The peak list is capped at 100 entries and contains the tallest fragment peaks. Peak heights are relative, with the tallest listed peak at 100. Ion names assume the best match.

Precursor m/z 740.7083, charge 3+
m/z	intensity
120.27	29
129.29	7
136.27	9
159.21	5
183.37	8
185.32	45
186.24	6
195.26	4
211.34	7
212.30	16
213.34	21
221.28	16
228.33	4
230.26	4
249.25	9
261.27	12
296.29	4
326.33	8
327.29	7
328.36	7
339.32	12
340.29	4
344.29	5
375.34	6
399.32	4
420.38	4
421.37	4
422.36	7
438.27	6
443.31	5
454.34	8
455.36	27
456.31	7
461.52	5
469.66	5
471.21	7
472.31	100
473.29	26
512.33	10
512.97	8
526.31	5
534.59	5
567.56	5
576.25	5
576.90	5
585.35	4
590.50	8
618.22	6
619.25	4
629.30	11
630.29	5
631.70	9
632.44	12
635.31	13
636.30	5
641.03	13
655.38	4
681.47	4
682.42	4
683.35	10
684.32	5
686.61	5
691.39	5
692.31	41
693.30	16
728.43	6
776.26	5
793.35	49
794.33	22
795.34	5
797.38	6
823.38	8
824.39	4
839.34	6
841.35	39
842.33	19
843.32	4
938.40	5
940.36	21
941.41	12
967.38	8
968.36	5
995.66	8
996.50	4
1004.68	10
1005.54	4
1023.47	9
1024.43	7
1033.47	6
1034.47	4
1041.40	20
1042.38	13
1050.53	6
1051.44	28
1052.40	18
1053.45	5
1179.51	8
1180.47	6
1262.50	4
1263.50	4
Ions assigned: y4 = 472.31 | y7 = 793.35 | a2 = 185.32 | y6 = 692.31 | b8 = 841.35 | Imm-F = 120.27 | b10 = 1051.44 | y4+i = 473.29 | y7+i = 794.33 | b2 = 213.34 | y8 = 940.36 | y9 = 1041.40 | b8+i = 842.33 | b10+i = 1052.40 | y6+i = 693.30 | y5 = 635.31 | b12^2 = 641.03 | y9+i = 1042.38 | y2 = 261.27 | y8+i = 941.41 | b6 = 683.35 | y18^2 = 1004.68 | Imm-Y = 136.27 | y17^3 or b12-H2O^2 = 631.70 | y9-H2O = 1023.47 | y18-H2O^2 = 995.66 | b11^2 = 590.50 | b11 = 1179.51 | b8-H2O = 823.38 | b11+i = 1180.47 | y5+i = 636.30 | b10^2 = 526.31 | b9 = 938.40 | b6+i = 684.32 | y10^2 = 585.35 | b4 = 399.32 | b8-H2O+i = 824.39
Possible sequences:
#1 LVDAFHGTPLQTFTGYPNNK: 0.99
Chemical formula: C102H150N26O30
Monoisotopic mass: 2219.1011 Da
Precursor error: +0.9 ppm
Backbone bonds with an ion: 13 of 19
Source protein: WD repeat-containing protein 82 (Wdr82, Q9VLN1)
Protein positions: 222-241
Organism: Drosophila melanogaster
Precursor neutral mass: 2219.103 Da
Residues the ladder does not order: L1-V2, D3-A4, F5-H6, G7-T8, P17-N18, N19-K20

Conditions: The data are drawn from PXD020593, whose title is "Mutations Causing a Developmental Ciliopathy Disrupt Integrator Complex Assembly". The study's record names Drosophila melanogaster and Homo sapiens. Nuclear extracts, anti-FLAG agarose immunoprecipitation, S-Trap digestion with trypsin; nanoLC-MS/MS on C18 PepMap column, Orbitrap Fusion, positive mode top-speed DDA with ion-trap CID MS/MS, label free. Proteins were subjected to digestion with trypsin. Recorded on Orbitrap Fusion. The fragment scans are low resolution (about ±0.5 m/z).